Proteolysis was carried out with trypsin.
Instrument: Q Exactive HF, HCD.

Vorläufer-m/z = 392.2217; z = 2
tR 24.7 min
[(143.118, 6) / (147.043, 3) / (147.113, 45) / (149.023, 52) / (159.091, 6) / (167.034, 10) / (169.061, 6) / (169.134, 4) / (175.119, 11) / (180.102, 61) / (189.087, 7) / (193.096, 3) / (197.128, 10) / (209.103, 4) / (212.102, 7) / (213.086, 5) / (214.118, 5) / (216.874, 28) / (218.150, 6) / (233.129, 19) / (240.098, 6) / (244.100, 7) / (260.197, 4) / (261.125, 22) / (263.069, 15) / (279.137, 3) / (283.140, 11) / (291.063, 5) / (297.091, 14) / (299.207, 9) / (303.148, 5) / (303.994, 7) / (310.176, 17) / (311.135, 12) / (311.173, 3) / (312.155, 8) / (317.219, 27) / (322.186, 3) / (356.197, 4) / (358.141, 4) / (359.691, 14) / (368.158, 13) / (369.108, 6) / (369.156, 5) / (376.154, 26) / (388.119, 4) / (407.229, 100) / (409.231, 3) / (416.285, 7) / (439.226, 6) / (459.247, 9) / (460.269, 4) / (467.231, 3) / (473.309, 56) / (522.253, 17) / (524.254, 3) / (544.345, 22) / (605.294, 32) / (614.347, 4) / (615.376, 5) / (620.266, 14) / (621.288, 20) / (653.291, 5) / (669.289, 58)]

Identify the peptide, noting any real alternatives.
- (-17.03)-QQAAALAK (fairly confident)

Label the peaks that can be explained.
147.113: y1
212.102: a2
218.150: y2
240.098: b2
283.140: a3
311.135: b3
473.309: y5
544.345: y6

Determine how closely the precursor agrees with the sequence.
Error in ppm: +0.2 (calculated m/z 392.2216).